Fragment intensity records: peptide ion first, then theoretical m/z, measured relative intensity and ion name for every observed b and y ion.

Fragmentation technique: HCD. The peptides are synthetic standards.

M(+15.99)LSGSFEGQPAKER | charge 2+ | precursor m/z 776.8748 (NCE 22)
175.119 25 y1
261.127 58 b2
304.162 19 y2
348.159 21 b3
432.257 13 y3
492.212 13 b5
600.346 100 y5
603.299 12 y11++
646.815 72 y12++
703.357 9 y13++
728.405 8 y6
785.426 56 y7
914.469 23 y8
953.403 32 b9
1061.537 30 y9
1148.569 11 y10
1205.591 42 y11
1292.623 51 y12
1378.631 10 b13

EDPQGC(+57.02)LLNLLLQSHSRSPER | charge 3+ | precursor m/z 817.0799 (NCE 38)
175.119 84 y1
245.077 6 b2
401.214 13 y3
488.246 9 y4
542.268 7 y9++
598.810 15 y10++
655.352 17 y11++
711.894 15 y12++
768.916 45 y13++
825.458 37 y14++
882.000 27 y15++
962.015 25 y16++
981.497 10 b17++
990.526 100 y17++
1054.555 20 y18++
1103.082 11 y19++

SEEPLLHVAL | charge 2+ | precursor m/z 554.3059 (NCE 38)
132.102 11 y1
203.139 8 y2
217.082 100 b2
302.207 2 y3
346.124 7 b3
381.747 4 y7++
439.266 23 y4
552.350 8 y5
556.261 1 b5
665.434 3 y6
669.345 2 b6
762.487 18 y7
806.404 3 b7
891.530 2 y8
905.473 1 b8

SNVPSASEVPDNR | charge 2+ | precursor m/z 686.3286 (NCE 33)
175.119 4 y1
202.082 100 b2
289.162 38 y2
301.151 12 b3
404.189 1 y3
444.215 1 y8++
501.242 38 y4
536.257 33 y10++
556.273 1 b6
585.791 3 y11++
600.310 16 y5
729.353 8 y6
772.347 1 b8
816.385 19 y7
887.422 16 y8
974.454 22 y9
1071.506 78 y10
1170.575 1 y11

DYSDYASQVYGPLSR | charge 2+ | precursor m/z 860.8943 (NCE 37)
175.119 24 y1
262.151 15 y2
279.098 64 b2
366.130 37 b3
375.235 1 y3
472.288 28 y4
481.157 20 b4
529.309 80 y5
644.220 5 b5
692.373 100 y6
715.257 4 b6
791.441 55 y7
919.500 33 y8
1006.532 99 y9
1077.569 74 y10
1240.632 29 y11
1355.659 14 y12
1442.691 12 y13

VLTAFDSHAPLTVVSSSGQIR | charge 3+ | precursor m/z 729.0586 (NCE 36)
175.119 24 y1
213.160 31 b2
288.203 5 y2
314.207 9 b3
385.245 2 b4
416.262 3 y3
473.283 18 y4
520.264 2 b10++
560.315 20 y5
647.347 35 y6
734.379 100 y7
833.448 52 y8
871.431 7 b8
932.516 14 y9
942.468 26 b9
1033.564 9 y10
1039.521 3 b10
1146.648 2 y11
1152.605 5 b11
1243.700 38 y12
1253.652 4 b12
1314.738 11 y13

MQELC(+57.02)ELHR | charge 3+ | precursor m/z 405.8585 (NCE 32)
156.593 7 y2++
175.119 80 y1
213.135 5 y3++
260.106 21 b2
312.178 81 y2
357.671 37 y5++
389.149 12 b3
414.213 24 y6++
425.262 72 y3
478.735 5 y7++
502.233 4 b4
554.305 76 y4
714.335 100 y5
827.419 36 y6
956.462 6 y7

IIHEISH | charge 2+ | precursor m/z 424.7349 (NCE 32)
156.077 52 y1
227.175 3 b2
243.109 27 y2
311.651 100 y5++
356.193 19 y3
364.234 11 b3
368.193 15 y6++
485.235 25 y4
493.277 7 b4
622.294 37 y5
735.378 5 y6

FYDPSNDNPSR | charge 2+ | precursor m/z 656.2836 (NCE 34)
175.119 6 y1
311.139 9 b2
359.204 14 y3
426.166 7 b3
443.704 16 y8++
473.247 27 y4
588.274 6 y5
702.317 10 y6
789.349 21 y7
886.401 100 y8
1001.428 21 y9
1164.492 3 y10

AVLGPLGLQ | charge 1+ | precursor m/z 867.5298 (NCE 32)
171.113 2 b2
284.197 2 b3
317.182 31 y3
341.218 14 b4
430.266 4 y4
438.271 37 b5
527.319 100 y5
551.355 15 b6
584.340 4 y6
608.377 5 b7
697.424 2 y7
721.461 3 b8

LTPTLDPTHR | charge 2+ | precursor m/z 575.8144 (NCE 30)
175.119 5 y1
215.139 10 b2
312.192 2 b3
420.222 4 y7++
468.749 100 y8++
510.278 39 y4
519.272 7 y9++
625.305 13 y5
738.389 17 y6
839.437 14 y7
936.490 27 y8

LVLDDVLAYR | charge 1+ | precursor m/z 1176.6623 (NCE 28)
175.119 26 y1
213.160 3 b2
326.244 1 b3
338.182 6 y2
409.219 5 y3
441.271 2 b4
522.303 8 y4
556.298 14 b5
621.372 100 y5
655.366 18 b6
736.399 85 y6
768.450 7 b7
839.487 6 b8
851.426 5 y7
964.510 3 y8
1002.551 3 b9